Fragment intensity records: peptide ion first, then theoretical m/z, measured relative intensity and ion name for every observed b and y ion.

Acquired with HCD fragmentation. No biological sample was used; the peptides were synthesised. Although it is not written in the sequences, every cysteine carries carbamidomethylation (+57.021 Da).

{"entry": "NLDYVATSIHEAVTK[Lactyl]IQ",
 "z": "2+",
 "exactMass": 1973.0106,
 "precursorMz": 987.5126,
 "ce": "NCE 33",
 "Mz": [147.076,228.134,260.160,343.161,460.277,506.225,605.293,657.820,676.330,777.378,997.531,1114.553,1243.595,1314.632,1369.732,1413.701,1468.801,1514.749,1714.865,1746.891],
 "y": [62,100,51,54,6,27,12,4,6,6,6,14,29,30,9,38,8,21,7,5],
 "ion": ["y1","b2","y2","b3","y3","b4","b5","b12^2","b6","b7","y8","b10","b11","b12","y12","b13","y13","b14","b15","y15"]}

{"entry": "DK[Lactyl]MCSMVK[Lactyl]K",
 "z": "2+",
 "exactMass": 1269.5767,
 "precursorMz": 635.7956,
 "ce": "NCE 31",
 "Mz": [147.113,316.150,347.229,446.297,447.191,562.743,577.338,664.370,955.441],
 "y": [42,100,59,23,18,2,8,31,1],
 "ion": ["y1","b2","y2","y3","b3","b8^2","y4","y5","y7"]}

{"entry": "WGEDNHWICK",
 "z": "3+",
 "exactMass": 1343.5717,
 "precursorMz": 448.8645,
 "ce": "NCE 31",
 "Mz": [147.113,244.108,303.657,307.143,370.143,372.187,373.151,420.228,429.208,463.183,486.721,488.178,551.243,579.753,599.740,606.307,739.279,743.366,972.436],
 "y": [67,8,2,100,1,19,4,35,29,1,17,2,12,86,3,45,22,9,11],
 "ion": ["y1","b2","y4^2","y2","b6^2","y5^2","b3","y3","y6^2","b7^2","y7^2","b4","y8^2","y9^2","b9^2","y4","b6","y5","y7"]}

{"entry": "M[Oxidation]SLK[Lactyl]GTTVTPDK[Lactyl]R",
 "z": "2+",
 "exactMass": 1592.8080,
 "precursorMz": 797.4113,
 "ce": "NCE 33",
 "Mz": [175.119,235.075,348.159,375.235,490.262,548.275,587.315,605.296,688.362,706.344,787.431,888.479,989.526,1046.548,1246.664,1359.748,1446.780],
 "y": [10,31,43,54,1,7,34,2,31,1,15,24,17,100,36,6,4],
 "ion": ["y1","b2","b3","y2","y3","b4","y4","b5","y5","b6","y6","y7","y8","y9","y10","y11","y12"]}

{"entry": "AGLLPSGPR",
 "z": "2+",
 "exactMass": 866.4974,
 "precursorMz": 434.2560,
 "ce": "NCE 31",
 "Mz": [129.066,175.119,208.616,242.150,257.143,272.172,313.685,329.193,355.234,370.227,416.225,452.287,513.278,626.362,739.446,796.468],
 "y": [3,10,1,45,15,1,4,3,2,1,8,1,100,12,2,1],
 "ion": ["b2","y1","y4^2","b3","y5^2","y2","y6^2","y3","b4","y7^2","y4","b5","y5","y6","y7","y8"]}